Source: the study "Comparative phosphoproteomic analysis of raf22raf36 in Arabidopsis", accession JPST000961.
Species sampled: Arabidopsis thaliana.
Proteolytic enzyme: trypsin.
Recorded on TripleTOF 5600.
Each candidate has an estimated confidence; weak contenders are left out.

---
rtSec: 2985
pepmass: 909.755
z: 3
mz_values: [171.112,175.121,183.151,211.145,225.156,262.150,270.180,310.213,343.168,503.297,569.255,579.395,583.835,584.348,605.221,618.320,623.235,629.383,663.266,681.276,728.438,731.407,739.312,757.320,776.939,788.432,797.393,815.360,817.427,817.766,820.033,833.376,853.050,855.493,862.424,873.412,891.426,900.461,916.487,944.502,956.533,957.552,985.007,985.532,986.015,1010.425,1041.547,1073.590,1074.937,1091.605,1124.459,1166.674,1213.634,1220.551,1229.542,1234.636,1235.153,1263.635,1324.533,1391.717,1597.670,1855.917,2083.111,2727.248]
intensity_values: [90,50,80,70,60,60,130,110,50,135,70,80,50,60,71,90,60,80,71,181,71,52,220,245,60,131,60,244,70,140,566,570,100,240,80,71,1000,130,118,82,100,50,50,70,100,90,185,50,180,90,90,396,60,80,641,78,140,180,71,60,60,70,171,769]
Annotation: 175.121 y1 +R, 262.150 y2 +S, 503.297 y5 +GLA, 618.320 y6 +D, 731.407 y7 +L, 788.432 y8 +G, 916.487 y9 +Q, 1324.533 y10 +C(gsh), 1597.670 y12 +SW, 1074.937 y17^2+, 1124.459 y18^2+ +V, 1229.542 y20^2+ +PL, 820.033 y20^3+, 853.050 y21^3+ +V, 171.112 b2 +GL, 270.180 b3 +V, 579.395 b6 +PLV, 1220.551 y20-18^2+, 2727.248 precursor, 310.213 int LVP, 343.168 int GLDG
Match: GLVPLVGSYDESWC(gsh)QGLDGLASR
Confidence in the match: fairly confident
Lower-ranked matches: nothing close
PTMs: glutathionylation on C14
Formula: C116H179N31O41S2
Theoretical neutral mass: 2726.2316 Da
Explained intensity: 38%
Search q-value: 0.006
Neutral mass: 2726.243 Da
Stretches of unproven order: G1-L2, P4-L5, G7-E11, S12-W13, G19-A21